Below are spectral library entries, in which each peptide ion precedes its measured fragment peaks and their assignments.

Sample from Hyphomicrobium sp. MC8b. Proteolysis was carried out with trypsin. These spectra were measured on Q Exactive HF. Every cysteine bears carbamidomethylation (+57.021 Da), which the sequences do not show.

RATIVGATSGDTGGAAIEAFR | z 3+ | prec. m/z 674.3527
147.113	51	?
158.092	127	y1-NH3
171.076	194	int. TS-H2O
171.150	73	?
175.118	463	y1
186.124	77	?
189.087	68	int. TS
199.071	73	int. DT-H2O
199.144	60	?
212.103	140	?
214.117	52	?
216.098	59	int. TGG
217.082	146	int. DT
219.113	55	int. AF
226.156	67	?
244.165	261	?
256.093	52	int. GDT-H2O
257.125	135	int. GGAA
260.087	152	int. SGD
274.102	126	int. GDT
314.169	57	int. AIE
322.188	72	y2
325.113	55	?
329.147	73	?
331.124	54	int. GDTG
361.135	137	int. TSGD
376.197	61	y3-NH3
393.223	410	y3
398.251	57	?
411.234	127	?
414.283	160	a4
442.278	305	b4
513.350	301	a5
522.266	618	y4
541.343	550	b5
570.371	52	a6
598.368	512	b6
635.351	649	y5
641.407	464	a7
669.404	679	b7
706.387	804	y6
726.413	103	?
742.457	244	a8
752.438	143	b8-H2O
770.453	278	b8
777.419	248	y7
792.421	49	?
829.487	144	a9
834.444	562	y8
836.461	58	?
857.483	169	b9
886.512	55	a10
891.467	999	y9
905.519	50	?
914.500	186	b10
915.514	55	?
921.551	167	?
992.515	315	y10
1029.531	494	b11
1034.629	72	?
1105.671	196	?
1107.538	133	y11
1164.567	146	y12
1233.577	71	y13-H2O
P(correct): 0.99

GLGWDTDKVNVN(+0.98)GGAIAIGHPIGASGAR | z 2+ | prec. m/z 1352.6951
216.113	22	?
226.118	22	?
303.178	35	y3
359.137	72	?
359.202	26	?
386.219	33	?
390.209	64	y4
460.186	23	?
518.266	141	y6
575.218	29	?
711.383	24	y8-NH3
727.306	40	b7-H2O
728.407	652	y8
786.373	23	?
802.382	23	?
865.461	128	y9
873.409	80	b8
922.483	380	y10
944.474	36	?
954.472	160	b9-H2O
972.477	230	b9
980.537	28	y21 2+
981.048	40	y21 2+ iso1
1035.568	157	y11
1086.507	77	b10
1087.536	66	?
1088.572	24	y23 2+
1106.602	212	y12
1185.592	120	b11
1219.676	97	y13
1267.621	26	y26 2+
1283.603	26	b12-NH3
1291.730	28	?
1300.609	193	b12
1335.679	29	?
1343.708	30	parent-H2O 2+
1344.185	94	parent-NH3 2+
1347.745	94	y15
1348.730	28	?
1387.741	35	y16-NH3
1404.773	999	y16
1501.812	28	?
1502.771	99	y17-NH3
1519.800	532	y17
1618.855	156	y18
1670.814	29	?
1714.883	29	y19-H2O
1715.911	26	?
1716.879	27	?
1732.908	341	y19
1831.962	92	y20
1832.972	116	y20 iso1
1960.030	31	?
1977.000	56	b20
1977.971	80	?
P(correct): 0.99